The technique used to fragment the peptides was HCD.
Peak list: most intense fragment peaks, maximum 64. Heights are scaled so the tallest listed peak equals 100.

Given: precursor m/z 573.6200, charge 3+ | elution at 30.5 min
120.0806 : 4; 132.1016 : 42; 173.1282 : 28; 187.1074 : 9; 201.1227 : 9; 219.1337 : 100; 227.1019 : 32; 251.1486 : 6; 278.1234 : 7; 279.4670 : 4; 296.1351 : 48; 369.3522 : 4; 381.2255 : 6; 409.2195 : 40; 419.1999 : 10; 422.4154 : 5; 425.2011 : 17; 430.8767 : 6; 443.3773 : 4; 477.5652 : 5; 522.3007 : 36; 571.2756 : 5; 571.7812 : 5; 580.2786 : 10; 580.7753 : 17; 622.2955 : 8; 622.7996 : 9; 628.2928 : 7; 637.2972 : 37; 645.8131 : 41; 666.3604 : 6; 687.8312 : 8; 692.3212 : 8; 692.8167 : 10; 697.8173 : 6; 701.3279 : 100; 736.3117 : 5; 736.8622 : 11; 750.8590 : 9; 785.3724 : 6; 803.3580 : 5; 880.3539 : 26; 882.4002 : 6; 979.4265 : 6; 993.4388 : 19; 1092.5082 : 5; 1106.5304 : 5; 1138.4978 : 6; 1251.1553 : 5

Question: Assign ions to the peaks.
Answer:
| m/z | ion |
|---|---|
| 701.3279 | b14++ |
| 219.1337 | y2 |
| 296.1351 | b3 |
| 132.1016 | y1 |
| 409.2195 | b4 |
| 637.2972 | b13++ |
| 522.3007 | b5 |
| 692.8167 | b14-NH3++ |
| 580.2786 | b12++ |
| 750.8590 | b15++ |
| 201.1227 | y2-H2O |
| 187.1074 | internal VS |
| 692.3212 | b14-H2O++ |
| 628.2928 | b13-H2O++ |
| 278.1234 | b3-H2O |
| 251.1486 | internal HL |
| 785.3724 | b16-H2O++ |
| 381.2255 | a4 |
| 666.3604 | b7 |
| 571.7812 | b12-H2O++ iso1 |
| 571.2756 | b12-H2O++ |

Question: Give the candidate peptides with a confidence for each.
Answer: SAHLLGSPHDGSNQVSL 99%